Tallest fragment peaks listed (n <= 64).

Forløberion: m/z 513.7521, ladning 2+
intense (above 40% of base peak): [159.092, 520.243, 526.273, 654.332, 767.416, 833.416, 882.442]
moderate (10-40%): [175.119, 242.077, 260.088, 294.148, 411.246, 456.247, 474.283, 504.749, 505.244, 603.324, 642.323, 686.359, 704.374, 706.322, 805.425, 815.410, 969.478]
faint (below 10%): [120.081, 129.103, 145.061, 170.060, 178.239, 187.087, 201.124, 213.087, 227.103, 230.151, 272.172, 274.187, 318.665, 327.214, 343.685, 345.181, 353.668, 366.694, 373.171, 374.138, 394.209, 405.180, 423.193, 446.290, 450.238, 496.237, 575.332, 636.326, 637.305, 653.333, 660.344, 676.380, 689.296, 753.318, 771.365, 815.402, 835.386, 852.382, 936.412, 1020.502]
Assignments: b2 = 145.061; y1 = 175.119; b3-H2O = 242.077; b3 = 260.088; y2 = 274.187; y5-H2O++ = 318.665; b4 = 373.171; y3 = 411.246; prec-H2O++ = 504.749; prec-NH3++ = 505.244; y4 = 526.273; y5-H2O = 636.326; y5-NH3 = 637.305; y5 = 654.332; b7 = 753.318; y6 = 767.416; b8 = 852.382; y7 = 882.442; y8 = 969.478
Proposed peptide: GSDLQDHVR
Est. probability: 99%
Lower-ranked matches: -
Modifications: none; Elemental formula: C41H67N15O16; Calculated monoisotopic mass: 1025.4890 Da; Error: +0.6 ppm; Bond coverage: 8 of 8; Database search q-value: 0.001; Neutral mass: 1025.490 Da; Peptide ends: one end was not made by the enzyme; Order taken from the database: none

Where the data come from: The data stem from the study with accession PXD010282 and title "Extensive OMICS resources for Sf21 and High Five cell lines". Species in the dataset: Spodoptera frugiperda and Trichoplusia ni. The protein sample was treated with trypsin for digestion. Fragments with a clear isotope pattern were recalculated as singly charged ions.